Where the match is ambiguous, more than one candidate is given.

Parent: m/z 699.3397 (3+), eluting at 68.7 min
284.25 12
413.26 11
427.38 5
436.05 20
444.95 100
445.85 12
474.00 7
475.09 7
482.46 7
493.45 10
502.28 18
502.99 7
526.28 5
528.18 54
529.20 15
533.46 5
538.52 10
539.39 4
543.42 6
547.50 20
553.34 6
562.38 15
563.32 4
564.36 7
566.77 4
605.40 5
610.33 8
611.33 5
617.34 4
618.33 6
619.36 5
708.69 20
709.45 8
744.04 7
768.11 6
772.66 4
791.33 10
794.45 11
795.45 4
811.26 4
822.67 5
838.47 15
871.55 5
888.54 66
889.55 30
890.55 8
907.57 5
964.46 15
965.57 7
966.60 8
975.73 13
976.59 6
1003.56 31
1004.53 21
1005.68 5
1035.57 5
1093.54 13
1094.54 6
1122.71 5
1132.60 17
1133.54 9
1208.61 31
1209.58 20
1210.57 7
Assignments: 562.38 = y5 | 791.33 = y7 +QT | 888.54 = y8 +P | 444.95 = y8++ | 1003.56 = y9 +D | 502.28 = y9++ | 1132.60 = y10 +E | 566.77 = y10++ | 744.04 = y13++ +APW | 772.66 = y14++ +G | 553.34 = b5 | 610.33 = b6 +G | 964.46 = b9 +APW | 1093.54 = b10 +E | 547.50 = b10++ | 1208.61 = b11 +D | 768.11 = b14++ +PQT | 975.73 = b18++ | 871.55 = y8-NH3 | 493.45 = y9-H2O++ | 538.52 = b10-H2O++ | 966.60 = b18-H2O++ | 708.69 = y12++ or b13-H2O++ | 563.32 = y5 13C | 889.55 = y8 13C | 965.57 = b9 13C | 1004.53 = y9 13C | 1094.54 = b10 13C | 1133.54 = y10 13C | 1209.58 = b11 13C
Shortlist:
#1 VHSQTGAPWEDPQTSNTIK	very strong, 99%
Modified residues: none
Calculated monoisotopic mass: 2094.9970 Da
Backbone bonds with an ion: 8 of 18
Protein match: Uncharacterized protein (Bd1888, Q6MLW5)
Protein's organism: Bdellovibrio bacteriovorus
Precursor neutral mass: 2094.997 Da

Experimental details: For digestion, trypsin was used. The method of fragmentation was CID. Fragment m/z values are accurate only to about 0.5.